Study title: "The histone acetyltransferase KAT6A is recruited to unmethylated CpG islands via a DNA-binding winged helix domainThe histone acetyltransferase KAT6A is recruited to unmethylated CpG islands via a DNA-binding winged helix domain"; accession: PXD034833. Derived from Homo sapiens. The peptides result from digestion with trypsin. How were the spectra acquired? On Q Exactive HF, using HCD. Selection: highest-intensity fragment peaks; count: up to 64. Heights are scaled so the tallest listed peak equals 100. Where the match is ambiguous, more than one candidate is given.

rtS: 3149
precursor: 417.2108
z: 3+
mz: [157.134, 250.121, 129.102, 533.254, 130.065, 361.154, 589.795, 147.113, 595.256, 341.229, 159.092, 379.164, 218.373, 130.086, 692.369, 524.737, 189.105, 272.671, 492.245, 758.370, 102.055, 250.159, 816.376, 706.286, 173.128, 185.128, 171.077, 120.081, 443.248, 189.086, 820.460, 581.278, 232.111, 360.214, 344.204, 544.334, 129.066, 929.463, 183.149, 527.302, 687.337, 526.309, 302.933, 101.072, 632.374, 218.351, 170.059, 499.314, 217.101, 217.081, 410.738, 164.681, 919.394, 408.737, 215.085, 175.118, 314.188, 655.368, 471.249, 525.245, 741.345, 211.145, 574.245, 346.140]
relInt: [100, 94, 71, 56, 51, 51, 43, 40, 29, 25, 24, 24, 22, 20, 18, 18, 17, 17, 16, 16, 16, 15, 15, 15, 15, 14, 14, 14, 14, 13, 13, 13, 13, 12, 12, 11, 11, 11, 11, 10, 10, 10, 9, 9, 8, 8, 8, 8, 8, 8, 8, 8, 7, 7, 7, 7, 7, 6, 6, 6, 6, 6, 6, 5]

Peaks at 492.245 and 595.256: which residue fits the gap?
The spacing of 103.011 matches cysteine (C), whose residue mass is 103.009.

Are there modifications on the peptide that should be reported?
Nope.

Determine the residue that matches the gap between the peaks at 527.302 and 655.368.
The spacing of 128.066 matches glutamine (Q), whose residue mass is 128.059.

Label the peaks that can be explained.
y_1 +K 147.113; y_2 +C 250.121; y_3 +E 379.164; y_4 +I 492.245; y_5 +C 595.256; y_8 2+ +RWQ 533.254; y_9 2+ +L 589.795; b_2 +AL 185.128; b_3 +R 341.229; b_4 +W 527.302; b_5 +Q 655.368; b_6 +C 758.370; y_1-H2O 129.102; y_1-NH3 130.086; y_2-H2O 232.111; y_3-H2O 361.154; y_6-NH3 706.286; y_8-NH3 2+ 524.737; y_9-NH3 2+ 581.278; b_6-NH3 741.345; a_2 157.134; a_4 499.314; internal-CI-CO 189.105; internal-CI 217.101; internal-CIE 346.140; internal-RWQ 471.249; imm. Q 101.072; imm. E 102.055; imm. W 159.092

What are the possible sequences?
- ALRWQCIECK (0.99)

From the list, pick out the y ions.
y1, y2, y3, y4, y5, y8 and y9.